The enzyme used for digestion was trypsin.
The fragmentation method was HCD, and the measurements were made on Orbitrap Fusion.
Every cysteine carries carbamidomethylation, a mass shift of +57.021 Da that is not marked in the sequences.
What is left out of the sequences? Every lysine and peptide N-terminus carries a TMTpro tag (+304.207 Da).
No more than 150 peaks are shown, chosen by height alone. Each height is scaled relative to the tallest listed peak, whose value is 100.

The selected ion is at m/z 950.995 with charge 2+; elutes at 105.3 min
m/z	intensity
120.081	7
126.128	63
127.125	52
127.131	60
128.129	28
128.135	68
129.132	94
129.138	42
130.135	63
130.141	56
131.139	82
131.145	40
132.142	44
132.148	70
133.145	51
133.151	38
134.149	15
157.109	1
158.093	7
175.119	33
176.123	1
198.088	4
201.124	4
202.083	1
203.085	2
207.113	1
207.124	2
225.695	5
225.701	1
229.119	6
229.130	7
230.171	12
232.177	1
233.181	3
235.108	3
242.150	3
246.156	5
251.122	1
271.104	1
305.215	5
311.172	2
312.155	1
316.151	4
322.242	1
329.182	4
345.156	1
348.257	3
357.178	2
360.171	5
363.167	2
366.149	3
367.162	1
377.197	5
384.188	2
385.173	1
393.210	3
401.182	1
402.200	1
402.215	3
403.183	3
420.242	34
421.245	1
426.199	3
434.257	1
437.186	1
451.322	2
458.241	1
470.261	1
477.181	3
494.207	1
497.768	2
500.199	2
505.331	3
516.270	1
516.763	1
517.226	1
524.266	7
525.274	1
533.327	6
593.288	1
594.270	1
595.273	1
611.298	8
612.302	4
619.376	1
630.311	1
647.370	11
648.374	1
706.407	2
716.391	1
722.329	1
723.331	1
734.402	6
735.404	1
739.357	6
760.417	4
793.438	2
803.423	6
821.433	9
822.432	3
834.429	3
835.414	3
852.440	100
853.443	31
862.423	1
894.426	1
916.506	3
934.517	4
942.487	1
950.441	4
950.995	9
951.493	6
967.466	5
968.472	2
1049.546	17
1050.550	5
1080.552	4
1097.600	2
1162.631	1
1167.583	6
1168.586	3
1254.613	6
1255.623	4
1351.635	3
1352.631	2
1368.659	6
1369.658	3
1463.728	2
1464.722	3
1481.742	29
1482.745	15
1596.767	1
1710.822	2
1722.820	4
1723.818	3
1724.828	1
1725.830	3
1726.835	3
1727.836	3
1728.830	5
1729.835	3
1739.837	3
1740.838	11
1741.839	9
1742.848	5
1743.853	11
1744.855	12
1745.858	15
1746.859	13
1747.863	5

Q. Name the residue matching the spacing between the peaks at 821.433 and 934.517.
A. A difference of 113.084 is observed; it matches leucine or isoleucine (L/I), residue mass 113.084.

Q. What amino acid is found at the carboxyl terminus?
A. R, that is, arginine.

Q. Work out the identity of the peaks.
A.
175.119  y1+
246.156  y2+
377.197  y3+
524.266  y4+
611.298  y5+
739.357  y6+
852.440  y7+
967.466  y8+
1080.552  y9+
1167.583  y10+
1254.613  y11+
1368.659  y12+
1481.742  y13+
420.242  b1+
533.327  b2+
647.370  b3+
734.402  b4+
821.433  b5+
934.517  b6+
1049.546  b7+
1162.631  b8+
157.109  y1-H2O+
158.093  y1-NH3+
229.130  y2-NH3+
360.171  y3-NH3+
593.288  y5-H2O+
594.270  y5-NH3+
722.329  y6-NH3+
834.429  y7-H2O+
835.414  y7-NH3+
1351.635  y12-NH3+
1463.728  y13-H2O+
1464.722  y13-NH3+
716.391  b4-H2O+
803.423  b5-H2O+
916.506  b6-H2O+
505.331  a2+
619.376  a3+
706.407  a4+
793.438  a5+
942.487  precursor-NH3++
950.995  precursor++
201.124  SI internal
202.083  NS internal
203.085  MA internal
207.113  SF-CO internal
229.119  ID internal
235.108  SF internal
242.150  LQ internal
311.172  LQS-H2O internal
316.151  SID internal
329.182  LQS internal
345.156  QSF-H2O internal
357.178  DLQ internal
363.167  QSF internal
366.149  SFM internal
402.200  LNSS internal
403.183  SSID internal
437.186  SFMA internal
470.261  IDLQ internal
494.207  QSFM internal
120.081  Imm-F
305.215  cleaved tag
126.128  tag reporter
127.125  tag reporter
127.131  tag reporter
128.129  tag reporter
128.135  tag reporter
129.132  tag reporter
129.138  tag reporter
130.135  tag reporter
130.141  tag reporter
131.139  tag reporter
131.145  tag reporter
132.142  tag reporter
132.148  tag reporter
133.145  tag reporter
133.151  tag reporter
134.149  tag reporter
176.123  y1+ 13C
421.245  b1+ 13C
525.274  y4+ 13C
612.302  y5+ 13C
648.374  b3+ 13C
735.404  b4+ 13C
822.432  b5+ 13C
853.443  y7+ 13C
951.493  precursor++ 13C
968.472  y8+ 13C
1050.550  b7+ 13C
1168.586  y10+ 13C
1255.623  y11+ 13C
1352.631  y12-NH3+ 13C
1369.658  y12+ 13C
1482.745  y13+ 13C

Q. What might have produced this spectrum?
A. DLNSSIDLQSFMAR (very high)

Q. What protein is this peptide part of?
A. Ras/Rap GTPase-activating protein SynGAP (Syngap1, Q9QUH6), residues 762 to 775.

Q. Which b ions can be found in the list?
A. b1, b2, b3, b4, b5, b6, b7 and b8.